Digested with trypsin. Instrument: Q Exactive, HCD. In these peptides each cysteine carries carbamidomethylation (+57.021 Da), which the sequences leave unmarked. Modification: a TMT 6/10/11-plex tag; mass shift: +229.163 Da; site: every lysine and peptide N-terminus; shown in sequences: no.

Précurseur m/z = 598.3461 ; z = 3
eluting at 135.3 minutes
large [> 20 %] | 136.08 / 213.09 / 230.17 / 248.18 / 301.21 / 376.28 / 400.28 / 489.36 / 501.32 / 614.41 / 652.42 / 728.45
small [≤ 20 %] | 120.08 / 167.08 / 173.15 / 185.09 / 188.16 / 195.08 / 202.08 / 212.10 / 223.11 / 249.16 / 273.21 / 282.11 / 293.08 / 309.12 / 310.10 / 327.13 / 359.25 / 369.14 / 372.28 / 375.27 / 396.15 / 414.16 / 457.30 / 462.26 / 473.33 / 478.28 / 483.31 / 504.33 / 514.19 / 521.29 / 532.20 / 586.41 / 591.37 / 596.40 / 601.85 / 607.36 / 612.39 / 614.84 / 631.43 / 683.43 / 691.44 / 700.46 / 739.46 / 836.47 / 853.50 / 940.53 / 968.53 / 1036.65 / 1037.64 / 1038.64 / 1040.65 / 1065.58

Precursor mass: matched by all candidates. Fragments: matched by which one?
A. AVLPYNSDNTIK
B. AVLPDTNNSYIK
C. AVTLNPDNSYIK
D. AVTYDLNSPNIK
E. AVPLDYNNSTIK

Choice C, AVTLNPDNSYIK. Matching the b and y ions to the spectrum gives 4 for A, 8 for B, 13 for C, 6 for D and 4 for E.

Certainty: 99%
Identified fragments: 136.08 (imm(Y)), 185.09 (internal-PD-CO), 202.08 (internal-NS), 212.10 (internal-NP), 213.09 (internal-PD), 230.17 (tag ion), 273.21 (a1), 301.21 (b1), 327.13 (internal-NPD), 359.25 (y1-NH3), 372.28 (a2), 376.28 (y1), 400.28 (b2), 414.16 (internal-PDNS), 473.33 (a3), 483.31 (b3-H2O), 489.36 (y2), 501.32 (b3), 586.41 (a4), 596.40 (b4-H2O), 614.41 (b4), 652.42 (y3), 700.46 (a5), 728.45 (b5), 739.46 (y4), 836.47 (y5-NH3), 853.50 (y5), 940.53 (b7), 968.53 (y6), 1065.58 (y7)